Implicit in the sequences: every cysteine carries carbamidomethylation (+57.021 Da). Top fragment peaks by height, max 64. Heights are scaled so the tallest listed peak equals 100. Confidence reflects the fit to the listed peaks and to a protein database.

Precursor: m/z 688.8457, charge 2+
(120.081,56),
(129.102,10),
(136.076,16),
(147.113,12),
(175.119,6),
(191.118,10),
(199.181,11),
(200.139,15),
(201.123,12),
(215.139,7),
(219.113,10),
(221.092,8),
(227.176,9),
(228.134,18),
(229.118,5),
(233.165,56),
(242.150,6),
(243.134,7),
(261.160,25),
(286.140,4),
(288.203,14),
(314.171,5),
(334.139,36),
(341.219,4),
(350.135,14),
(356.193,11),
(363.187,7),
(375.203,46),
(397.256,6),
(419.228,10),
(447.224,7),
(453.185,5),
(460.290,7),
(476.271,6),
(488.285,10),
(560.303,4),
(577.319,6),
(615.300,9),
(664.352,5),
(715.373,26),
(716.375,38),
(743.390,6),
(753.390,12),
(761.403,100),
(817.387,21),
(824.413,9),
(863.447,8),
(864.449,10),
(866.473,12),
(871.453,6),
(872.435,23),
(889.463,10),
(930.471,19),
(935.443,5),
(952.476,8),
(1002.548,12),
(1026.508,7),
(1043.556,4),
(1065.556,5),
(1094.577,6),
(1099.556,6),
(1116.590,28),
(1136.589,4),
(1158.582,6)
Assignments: y1 +K 147.113 | y3 +HL 397.256 | y7 817.387 | y8 +L 930.471 | y9 +I 1043.556 | y10 +D 1158.582 | b2 +FA 219.113 | b3 +D 334.139 | b4 +I 447.224 | b5 +L 560.303 | y1-H2O 129.102 | y7-CH4SO 753.390 | y8-CH4SO 866.473 | y10-CH4SO 1094.577 | a2 191.118 | a4 419.228 | imm F 120.081
Possible peptides:
1) FADILSM[+15.9949]ADHLK (prob. 0.99)
Matched intensity: 27%; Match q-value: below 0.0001; Organism: Mus musculus; Observed mass: 1375.677 Da
Likely co-fragmented peptide: FINLQPSTLTDK (2+), giving b2 261.160 | y3 363.187 | b3 375.203 | y4 476.271 | b4 488.285 | y5 577.319 | y6 664.352 | y7 761.403 | y8 889.463 | y9 1002.548 | y10 1116.590

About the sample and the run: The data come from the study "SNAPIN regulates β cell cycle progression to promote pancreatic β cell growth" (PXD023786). The sample originates from Mus musculus. The study asks how SNAPIN promotes pancreatic beta cell growth. Flag-tagged SNAPIN or an empty vector was expressed in mouse Min6 beta cells and immunoprecipitated with Flag beads in triplicate, and the bound proteins were identified by LC-MS/MS to find SNAPIN-interacting proteins. Sample conditions: strain: Min6; material: pancreatic beta cell line cells; treatment: anti-Flag pull-down; extract: Flag immunoprecipitation eluate. Digestion protease: trypsin. Tandem mass spectra were obtained on Orbitrap Fusion Lumos by means of HCD fragmentation.